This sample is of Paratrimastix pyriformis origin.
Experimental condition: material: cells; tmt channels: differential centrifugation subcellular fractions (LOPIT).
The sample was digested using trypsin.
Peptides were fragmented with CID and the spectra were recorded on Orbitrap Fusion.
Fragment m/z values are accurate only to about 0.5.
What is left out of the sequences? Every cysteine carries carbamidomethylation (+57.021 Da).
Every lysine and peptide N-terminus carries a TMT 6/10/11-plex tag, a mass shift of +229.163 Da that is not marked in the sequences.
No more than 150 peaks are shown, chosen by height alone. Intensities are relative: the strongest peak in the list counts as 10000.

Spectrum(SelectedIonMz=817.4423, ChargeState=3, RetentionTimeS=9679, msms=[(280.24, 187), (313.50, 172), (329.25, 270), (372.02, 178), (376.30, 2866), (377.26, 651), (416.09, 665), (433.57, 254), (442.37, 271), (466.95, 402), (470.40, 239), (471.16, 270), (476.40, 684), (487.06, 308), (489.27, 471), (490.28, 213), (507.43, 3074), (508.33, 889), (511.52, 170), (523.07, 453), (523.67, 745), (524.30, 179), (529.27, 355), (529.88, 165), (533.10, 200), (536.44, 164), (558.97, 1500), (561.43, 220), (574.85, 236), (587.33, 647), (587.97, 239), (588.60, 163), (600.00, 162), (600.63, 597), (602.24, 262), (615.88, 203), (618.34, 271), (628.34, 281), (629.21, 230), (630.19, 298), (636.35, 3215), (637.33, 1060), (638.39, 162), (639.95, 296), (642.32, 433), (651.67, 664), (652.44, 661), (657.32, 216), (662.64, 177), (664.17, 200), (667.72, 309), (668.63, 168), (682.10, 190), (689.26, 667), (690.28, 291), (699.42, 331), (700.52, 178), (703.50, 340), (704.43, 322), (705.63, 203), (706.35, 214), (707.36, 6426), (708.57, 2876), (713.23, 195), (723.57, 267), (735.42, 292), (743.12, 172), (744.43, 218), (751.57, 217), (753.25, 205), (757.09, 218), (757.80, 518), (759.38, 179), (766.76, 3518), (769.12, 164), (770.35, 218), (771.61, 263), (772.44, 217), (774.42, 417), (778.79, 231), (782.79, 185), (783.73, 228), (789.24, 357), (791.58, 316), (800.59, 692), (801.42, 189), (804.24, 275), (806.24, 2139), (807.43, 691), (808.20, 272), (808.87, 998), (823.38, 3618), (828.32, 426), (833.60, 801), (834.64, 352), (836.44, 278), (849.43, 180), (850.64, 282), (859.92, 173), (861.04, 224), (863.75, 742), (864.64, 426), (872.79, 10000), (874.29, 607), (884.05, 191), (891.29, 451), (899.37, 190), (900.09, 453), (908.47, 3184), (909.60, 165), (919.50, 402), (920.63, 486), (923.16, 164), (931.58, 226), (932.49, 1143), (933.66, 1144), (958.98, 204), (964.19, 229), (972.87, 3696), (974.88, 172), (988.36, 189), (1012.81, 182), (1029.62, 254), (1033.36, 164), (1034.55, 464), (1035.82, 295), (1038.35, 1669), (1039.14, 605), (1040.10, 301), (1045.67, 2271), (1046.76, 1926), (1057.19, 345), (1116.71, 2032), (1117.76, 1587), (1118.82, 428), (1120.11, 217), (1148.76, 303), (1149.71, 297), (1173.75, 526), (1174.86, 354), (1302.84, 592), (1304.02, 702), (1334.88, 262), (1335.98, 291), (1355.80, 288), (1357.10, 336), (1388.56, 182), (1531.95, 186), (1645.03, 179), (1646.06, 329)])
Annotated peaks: 376.30 [y1 +K], 507.43 [y2 +M], 636.35 [y3 +E], 707.36 [y4 +A], 806.24 [y5 +V], 919.50 [y6 +L], 1034.55 [y7 +D], 1148.76 [y8 +N], 703.50 [y11^2+ +AGE], 329.25 [b1 +V], 476.40 [b2 +F], 833.60 [b5 +PME], 932.49 [b6 +V], 1045.67 [b7 +I], 1116.71 [b8 +A], 558.97 [b8^2+], 1173.75 [b9 +G], 1302.84 [b10 +E], 766.76 [b12^2+ +ND], 823.38 [b13^2+ +L], 872.79 [b14^2+ +V], 908.47 [b15^2+ +A], 972.87 [b16^2+ +E], 1038.35 [b17^2+ +M], 618.34 [y3-18], 377.26 [y1 M+1], 508.33 [y2 M+1], 637.33 [y3 M+1], 807.43 [y5 M+1], 834.64 [b5 M+1], 1117.76 [b8 M+1], 1174.86 [b9 M+1]
Likeliest peptide: VFPMEVIAGENDLVAEMK - high
Elemental formula: C104[13C]8H182N22[15N]2O32S2 | Theoretical neutral mass: 2449.3002 Da | Mass error: +2.0 ppm | Explained intensity: 60% | Cleavages seen: 15 of 17 | Source protein: tRNA (guanine(37)-N1)-methyltransferase (PAPYR_1245, A0ABQ8USH8) | Location: 188-205 | Protein's organism: Paratrimastix pyriformis | Neutral mass: 2449.305 Da | Residues the ladder does not order: P3-E5